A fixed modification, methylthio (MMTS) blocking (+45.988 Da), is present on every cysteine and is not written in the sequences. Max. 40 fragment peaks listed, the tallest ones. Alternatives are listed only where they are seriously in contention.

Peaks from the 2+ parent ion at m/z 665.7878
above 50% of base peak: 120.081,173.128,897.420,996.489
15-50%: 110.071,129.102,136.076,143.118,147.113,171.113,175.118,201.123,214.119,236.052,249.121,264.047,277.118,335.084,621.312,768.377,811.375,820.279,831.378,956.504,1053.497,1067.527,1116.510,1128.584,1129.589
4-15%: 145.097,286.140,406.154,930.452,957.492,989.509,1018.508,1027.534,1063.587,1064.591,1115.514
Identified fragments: 897.420 [y7] | 120.081 [imm. F] | 996.489 [y8] | 264.047 [b2] | 335.084 [b3] | 768.377 [y6] | 1067.527 [y9] | 175.118 [y1] | 249.121 [internal EF-CO] | 277.118 [internal EF] | 143.118 [internal AV-CO] | 171.113 [internal AV] | 236.052 [a2] | 621.312 [y5]
Leading candidate: NCAVEFNFGQR
Probability: 99%
Modifications: only the fixed ones
Elemental formula: C56H83N17O17S2
Calculated mass: 1329.5594 Da
Share of listed intensity explained: 49%
Neutral mass: 1329.561 Da

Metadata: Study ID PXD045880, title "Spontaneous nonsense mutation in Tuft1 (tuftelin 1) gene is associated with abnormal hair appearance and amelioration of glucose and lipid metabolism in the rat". The sample derives from Rattus norvegicus. Sample conditions: strain: BXH6 recombinant inbred; material: liver; genotype: Tuft1 nonsense mutant. Peptides were produced with trypsin as the protease. The spectra come from Orbitrap Exploris 480, and fragmentation was by HCD.